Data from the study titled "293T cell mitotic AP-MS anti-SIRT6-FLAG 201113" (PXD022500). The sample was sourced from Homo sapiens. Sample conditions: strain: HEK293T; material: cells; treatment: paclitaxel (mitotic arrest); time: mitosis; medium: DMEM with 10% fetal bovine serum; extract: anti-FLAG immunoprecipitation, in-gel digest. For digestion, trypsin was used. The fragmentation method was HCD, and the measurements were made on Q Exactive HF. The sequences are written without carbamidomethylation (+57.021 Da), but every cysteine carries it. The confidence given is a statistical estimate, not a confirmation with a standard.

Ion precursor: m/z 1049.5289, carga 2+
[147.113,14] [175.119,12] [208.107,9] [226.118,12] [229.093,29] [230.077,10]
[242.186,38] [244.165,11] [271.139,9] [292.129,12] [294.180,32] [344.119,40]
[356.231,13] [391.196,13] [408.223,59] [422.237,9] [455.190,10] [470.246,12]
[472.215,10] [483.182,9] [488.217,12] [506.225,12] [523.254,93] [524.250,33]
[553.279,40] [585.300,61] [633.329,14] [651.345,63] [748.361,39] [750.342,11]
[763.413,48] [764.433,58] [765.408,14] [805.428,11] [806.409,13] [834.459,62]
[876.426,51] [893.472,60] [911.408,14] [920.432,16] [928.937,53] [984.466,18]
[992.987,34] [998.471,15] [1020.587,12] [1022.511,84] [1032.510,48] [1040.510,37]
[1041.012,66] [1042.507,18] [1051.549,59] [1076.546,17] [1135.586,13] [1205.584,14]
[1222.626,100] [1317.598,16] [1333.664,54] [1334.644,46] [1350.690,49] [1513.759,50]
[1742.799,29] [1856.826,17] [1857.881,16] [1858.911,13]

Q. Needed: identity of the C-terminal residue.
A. Lysine, K.

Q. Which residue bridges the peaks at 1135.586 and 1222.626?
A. A difference of 87.040 is observed; it matches serine (S), residue mass 87.032.

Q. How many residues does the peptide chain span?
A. Peptide length = 17 residues.

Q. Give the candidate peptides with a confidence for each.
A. IKNNDYQSIEELKDNFK (confident)

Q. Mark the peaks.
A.
| m/z | ion |
|---|---|
| 147.113 | y1 |
| 229.093 | int NN |
| 230.077 | int ND |
| 242.186 | b2 |
| 292.129 | int YQ |
| 294.180 | y2 |
| 344.119 | int NND |
| 356.231 | b3 |
| 391.196 | y3-17 |
| 408.223 | y3 |
| 472.215 | int KNND |
| 506.225 | y4-17 |
| 523.254 | y4 |
| 585.300 | b5 |
| 633.329 | y5-18 |
| 651.345 | y5 |
| 748.361 | b6 |
| 764.433 | y6 |
| 876.426 | b7 |
| 893.472 | y7 |
| 920.432 | y15-17^2 |
| 928.937 | y15^2 |
| 984.466 | y16-17^2 |
| 992.987 | y16^2 |
| 1022.511 | y8 |
| 1040.510 | p-18^2 |
| 1041.012 | p-17^2 |
| 1076.546 | b9 |
| 1135.586 | y9 |
| 1205.584 | b10 |
| 1222.626 | y10 |
| 1317.598 | b11-17 |
| 1333.664 | y11-17 |
| 1334.644 | b11 |
| 1350.690 | y11 |
| 1513.759 | y12 |
| 1742.799 | y14 |

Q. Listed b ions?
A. b2, b3, b5, b6, b7, b9, b10 and b11.

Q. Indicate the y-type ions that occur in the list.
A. y1, y2, y3, y4, y5, y6, y7, y8, y9, y10, y11, y12, y14, y15 and y16.

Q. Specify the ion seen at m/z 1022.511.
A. Assignment for m/z 1022.511: y8, i.e. the last 8 residues (EELKDNFK), charge 1+.

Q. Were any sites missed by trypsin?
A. Cleavage was missed after K2 and K13, for a total of 2.